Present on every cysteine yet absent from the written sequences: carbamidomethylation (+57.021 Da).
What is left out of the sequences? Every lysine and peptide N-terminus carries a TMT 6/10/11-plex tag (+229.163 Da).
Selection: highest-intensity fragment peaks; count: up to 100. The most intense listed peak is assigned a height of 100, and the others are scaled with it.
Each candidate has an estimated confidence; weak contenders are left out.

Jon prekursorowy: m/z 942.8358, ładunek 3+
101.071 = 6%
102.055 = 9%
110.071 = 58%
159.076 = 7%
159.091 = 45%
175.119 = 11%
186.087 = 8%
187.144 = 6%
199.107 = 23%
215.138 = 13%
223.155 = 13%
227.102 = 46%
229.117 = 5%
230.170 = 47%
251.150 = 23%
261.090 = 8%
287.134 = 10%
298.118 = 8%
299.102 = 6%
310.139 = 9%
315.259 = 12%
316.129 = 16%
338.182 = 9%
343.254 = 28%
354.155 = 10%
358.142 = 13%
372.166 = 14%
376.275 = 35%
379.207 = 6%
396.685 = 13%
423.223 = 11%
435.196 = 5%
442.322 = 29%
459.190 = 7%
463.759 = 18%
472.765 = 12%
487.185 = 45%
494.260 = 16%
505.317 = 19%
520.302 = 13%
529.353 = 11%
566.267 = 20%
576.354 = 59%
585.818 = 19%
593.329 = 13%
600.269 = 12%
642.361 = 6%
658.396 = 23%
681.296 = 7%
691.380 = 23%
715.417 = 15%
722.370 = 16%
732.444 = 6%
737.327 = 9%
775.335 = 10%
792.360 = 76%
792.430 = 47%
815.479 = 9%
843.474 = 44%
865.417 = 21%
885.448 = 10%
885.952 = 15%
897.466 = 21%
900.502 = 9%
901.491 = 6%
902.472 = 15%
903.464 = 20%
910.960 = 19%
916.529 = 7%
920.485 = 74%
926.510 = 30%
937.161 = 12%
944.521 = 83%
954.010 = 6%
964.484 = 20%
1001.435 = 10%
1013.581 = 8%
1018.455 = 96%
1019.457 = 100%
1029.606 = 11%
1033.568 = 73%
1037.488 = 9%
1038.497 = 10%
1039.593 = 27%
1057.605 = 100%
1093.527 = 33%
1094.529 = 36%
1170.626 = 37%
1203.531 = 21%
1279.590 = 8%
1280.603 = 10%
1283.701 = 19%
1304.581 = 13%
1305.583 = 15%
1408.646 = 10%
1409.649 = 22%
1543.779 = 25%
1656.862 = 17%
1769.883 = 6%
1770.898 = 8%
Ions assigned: y1 +K 376.275; y2 +E 505.317; y3 +A 576.354; y4 +D 691.380; y5 +T 792.430; y6 +Q 920.485; y7 +L 1033.568; y8 +H 1170.626; y8(2+) 585.818; y9(2+) +I 642.361; y13 1769.883; y13(2+) 885.448; b1 +L 343.254; b2 +V 442.322; b3 +S 529.353; b4 +E 658.396; b5 +G 715.417; b6 +Q 843.474; b7 +T 944.521; b8 +L 1057.605; b10 +PE 1283.701; b12 +ME 1543.779; b13 +I 1656.862; b14(2+) +H 897.466; b15(2+) +L 954.010; y6-18 902.472; y6-17 903.464; b7-18 926.510; b8-18 1039.593; a1 315.259; a6 815.479; a7 916.529; a8 1029.606; p-17(3+) 937.161; internal GQ 186.087; internal TL-28 187.144; internal PE-28 199.107; internal TL 215.138; internal IH-28 223.155; internal PE 227.102; internal IH 251.150; internal EM 261.090; internal GQT 287.134; internal PEM 358.142; internal HLQ 379.207; internal PEME 487.185; internal PEMEI 600.269; internal PEMEIH 737.327; imm(Q) 101.071; imm(E) 102.055; imm(H) 110.071; intact tag 230.170; y13(2+) isotope 885.952; y13 isotope 1770.898
Best match: LVSEGQTLPEMEIHLQTDAEK
Match confidence: 0.99
Monoisotopic mass: 2825.4887 Da | Matched intensity: 61% | Species: Felis catus | Neutral mass: 2825.486 Da | Residues whose order the peaks leave open: P9-E10, M11-E12

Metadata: The sample derives from Felis catus. Experimental condition: material: kidney cortex. The digesting enzyme was trypsin. Instrument of acquisition: Orbitrap Fusion Lumos.